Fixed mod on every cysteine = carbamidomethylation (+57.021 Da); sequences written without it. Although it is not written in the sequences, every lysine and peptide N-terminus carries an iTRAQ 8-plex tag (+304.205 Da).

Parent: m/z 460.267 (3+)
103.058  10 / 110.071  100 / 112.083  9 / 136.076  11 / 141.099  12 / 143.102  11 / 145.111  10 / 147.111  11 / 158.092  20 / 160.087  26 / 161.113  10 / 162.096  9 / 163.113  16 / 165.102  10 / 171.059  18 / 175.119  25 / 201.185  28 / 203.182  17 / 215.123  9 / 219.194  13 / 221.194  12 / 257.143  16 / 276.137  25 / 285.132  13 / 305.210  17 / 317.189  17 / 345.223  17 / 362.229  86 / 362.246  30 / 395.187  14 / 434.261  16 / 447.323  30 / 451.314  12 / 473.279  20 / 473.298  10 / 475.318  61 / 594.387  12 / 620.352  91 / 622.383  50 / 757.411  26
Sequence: GIFHFQLGR
ID confidence: very strong
Chemical formula: C58[13C]7H99N18[15N]O14
Calculated monoisotopic mass: 1377.7824 Da
Bonds covered: 7 of 8
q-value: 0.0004
Source protein: RNA polymerase II subunit A C-terminal domain phosphatase (Ctdp1, Q7TSG2)
Residues: 208-216
Species: Mus musculus
Neutral mass: 1377.779 Da
Order not shown by the fragments: L7-G8
Ions assigned:
- Imm-H, 110.071
- y1-NH3, 158.092
- y1, 175.119
- int. FH, 285.132
- whole tag, 305.210
- y3, 345.223
- b1, 362.229
- a2, 447.323
- y4, 473.279
- b2, 475.318
- a3, 594.387
- y5, 620.352
- b3, 622.383
- y6, 757.411

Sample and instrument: The origin of the sample is Mus musculus. Recorded for this sample: material: cultured fibroblast cells; time: 24 h treatment; medium: DMEM with 10% fetal bovine serum; mixed in run: normal NIH-3T3 and Ras-transformed NIH-3T3 cells treated with vehicle (DMSO), geldanamycin, PU-H71 or pochoxime A. Enzymatic digestion was performed using trypsin. Tandem mass spectra were obtained on TripleTOF 5600.